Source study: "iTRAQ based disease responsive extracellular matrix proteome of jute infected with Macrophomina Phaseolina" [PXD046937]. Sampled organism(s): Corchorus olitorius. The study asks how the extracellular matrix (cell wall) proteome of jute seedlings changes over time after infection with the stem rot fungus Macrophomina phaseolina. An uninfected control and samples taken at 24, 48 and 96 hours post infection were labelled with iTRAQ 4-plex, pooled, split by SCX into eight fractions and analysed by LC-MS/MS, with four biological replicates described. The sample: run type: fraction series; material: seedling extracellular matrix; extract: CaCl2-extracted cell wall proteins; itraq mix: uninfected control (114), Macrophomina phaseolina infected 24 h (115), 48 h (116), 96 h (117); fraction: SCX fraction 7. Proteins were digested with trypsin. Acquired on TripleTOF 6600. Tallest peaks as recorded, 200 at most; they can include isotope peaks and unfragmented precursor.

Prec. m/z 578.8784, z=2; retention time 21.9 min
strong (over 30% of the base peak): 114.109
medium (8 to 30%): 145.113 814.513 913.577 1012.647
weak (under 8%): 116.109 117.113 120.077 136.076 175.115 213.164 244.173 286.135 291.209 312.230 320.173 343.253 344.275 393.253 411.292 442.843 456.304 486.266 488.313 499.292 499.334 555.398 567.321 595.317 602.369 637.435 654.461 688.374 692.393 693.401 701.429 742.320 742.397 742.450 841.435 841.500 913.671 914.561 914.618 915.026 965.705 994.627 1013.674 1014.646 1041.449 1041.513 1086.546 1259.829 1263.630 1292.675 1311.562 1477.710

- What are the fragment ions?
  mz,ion
175.115,y1 +R
602.369,y5
701.429,y6 +V
814.513,y7 +I
913.577,y8 +V
244.173,b1 +(itraq4)-V
343.253,b2 +V
555.398,b4 +IV
654.461,b5 +V
486.266,y4-NH3
312.230,internal VIV
411.292,internal VIVV
114.109,reporter ion
116.109,reporter ion
117.113,reporter ion

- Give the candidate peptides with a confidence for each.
  (itraq4)-VVIVVLSQR [0.99]

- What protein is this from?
  Plastocyanin-like protein (COLO4_18954, A0A1R3J781), residues 123 to 131.

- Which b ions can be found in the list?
  b1, b2, b4 and b5.